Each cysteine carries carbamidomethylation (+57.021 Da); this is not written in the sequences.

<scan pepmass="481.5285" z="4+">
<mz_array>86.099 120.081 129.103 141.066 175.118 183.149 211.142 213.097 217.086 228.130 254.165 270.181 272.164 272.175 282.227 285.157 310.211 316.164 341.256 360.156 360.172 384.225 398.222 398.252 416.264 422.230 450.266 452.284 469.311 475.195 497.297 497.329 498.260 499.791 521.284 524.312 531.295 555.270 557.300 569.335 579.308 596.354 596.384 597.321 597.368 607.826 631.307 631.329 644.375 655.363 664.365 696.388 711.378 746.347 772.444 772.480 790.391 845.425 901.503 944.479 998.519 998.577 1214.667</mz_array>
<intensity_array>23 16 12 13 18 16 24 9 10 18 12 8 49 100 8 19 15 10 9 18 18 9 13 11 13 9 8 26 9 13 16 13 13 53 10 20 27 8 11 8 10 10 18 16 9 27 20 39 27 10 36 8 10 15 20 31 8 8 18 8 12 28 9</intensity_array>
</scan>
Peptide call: LGVQVVITDPEKLDQIR (high)
Modified residues: none; Chemical formula: C85H147N23O27; Monoisotopic mass: 1922.0837 Da; Error: +0.6 ppm; Intensity explained: 36%; Bonds covered: 11 of 16; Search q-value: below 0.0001; Precursor neutral mass: 1922.085 Da; Order not fixed by the main ion series: L1-V3, Q4-V6, Q15-I16
Peak identities:
| m/z | ion |
|---|---|
| 86.099 | imm L/I |
| 175.118 | y1 |
| 270.181 | b3 |
| 285.157 | internal-GVQ |
| 384.225 | internal-GVQV |
| 398.252 | y3-18 |
| 416.264 | y3 |
| 499.791 | y8^2+ |
| 531.295 | y4 |
| 557.300 | y9^2+ |
| 596.384 | b6 |
| 607.826 | y10^2+ |
| 644.375 | y5 |
| 655.363 | y11-18^2+ |
| 664.365 | y11^2+ |
| 772.480 | y6 |
| 901.503 | y7 |
| 998.577 | y8 |
| 1214.667 | y10 |

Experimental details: The sample material stems from Homo sapiens. Experimental condition: material: induced pluripotent stem cells; strain: 32R1-P32. Protein digestion was performed with trypsin. The experiment used TripleTOF 5600 as its mass spectrometer.